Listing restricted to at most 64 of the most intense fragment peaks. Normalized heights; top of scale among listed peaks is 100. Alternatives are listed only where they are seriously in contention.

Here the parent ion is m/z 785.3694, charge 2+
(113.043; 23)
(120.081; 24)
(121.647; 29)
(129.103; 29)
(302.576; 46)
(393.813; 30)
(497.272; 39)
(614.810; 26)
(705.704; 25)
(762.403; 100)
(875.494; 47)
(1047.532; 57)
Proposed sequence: FSC(+57.02)QGDIGSGSVTVR [0.60]
Fragment matches:
- F immonium, 120.081
- y8, 762.403
- y9, 875.494
- y11, 1047.532

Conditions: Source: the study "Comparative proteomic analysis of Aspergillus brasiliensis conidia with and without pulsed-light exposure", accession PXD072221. Species: Aspergillus brasiliensis CBS 101740. The sample: strain: CBS 101740; material: conidia; treatment: pulsed light; dose: 1.24 J/cm2. Cleavage enzyme: trypsin. Spectrometer: Q Exactive HF.